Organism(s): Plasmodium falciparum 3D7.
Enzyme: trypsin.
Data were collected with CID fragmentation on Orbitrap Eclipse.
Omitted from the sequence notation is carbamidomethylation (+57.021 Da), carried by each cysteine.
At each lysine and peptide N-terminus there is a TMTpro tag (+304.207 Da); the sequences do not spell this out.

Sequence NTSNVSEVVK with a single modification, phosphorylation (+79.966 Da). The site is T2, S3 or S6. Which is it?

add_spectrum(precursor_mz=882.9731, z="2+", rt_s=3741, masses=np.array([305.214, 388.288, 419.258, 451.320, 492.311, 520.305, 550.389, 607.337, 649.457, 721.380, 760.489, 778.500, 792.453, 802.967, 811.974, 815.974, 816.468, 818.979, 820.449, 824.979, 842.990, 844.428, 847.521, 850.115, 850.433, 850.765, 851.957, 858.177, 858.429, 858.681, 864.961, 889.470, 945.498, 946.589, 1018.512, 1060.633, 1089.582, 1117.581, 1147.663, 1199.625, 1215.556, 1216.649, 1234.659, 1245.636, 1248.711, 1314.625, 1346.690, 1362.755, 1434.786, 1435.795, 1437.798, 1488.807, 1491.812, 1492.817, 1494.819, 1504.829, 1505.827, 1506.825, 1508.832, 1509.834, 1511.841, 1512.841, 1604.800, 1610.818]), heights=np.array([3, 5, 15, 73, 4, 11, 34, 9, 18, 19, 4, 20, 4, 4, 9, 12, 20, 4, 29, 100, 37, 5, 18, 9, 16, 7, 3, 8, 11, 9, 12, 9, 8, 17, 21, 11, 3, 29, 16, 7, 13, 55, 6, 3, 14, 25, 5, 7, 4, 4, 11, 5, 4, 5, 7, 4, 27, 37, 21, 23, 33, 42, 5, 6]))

Site: S6. Peptide: NTSNVS[+79.9663]EVVK. Placement on S6 fits b3 at 607.337, b4 at 721.380 and b5 at 820.449; placement on S3 does not. When tested against b2 at 520.305, b4 at 721.380 and b5 at 820.449, the placement at S6 holds and the placement at T2 does not.

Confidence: 99%
Identified fragments: 305.214 tag ion | 419.258 b1 | 451.320 y1 | 492.311 a2 | 520.305 b2 | 550.389 y2 | 607.337 b3 | 649.457 y3 | 721.380 b4 | 760.489 y4-H2O | 778.500 y4 | 792.453 a5 | 820.449 b5 | 847.521 y5-H3PO4 | 889.470 b6-H3PO4 | 945.498 y5 | 946.589 y6-H3PO4 | 1018.512 b7-H3PO4 | 1060.633 y7-H3PO4 | 1117.581 b8-H3PO4 | 1147.663 y8-H3PO4 | 1215.556 b8 | 1216.649 b9-H3PO4 | 1245.636 y8 | 1248.711 y9-H3PO4 | 1314.625 b9 | 1346.690 y9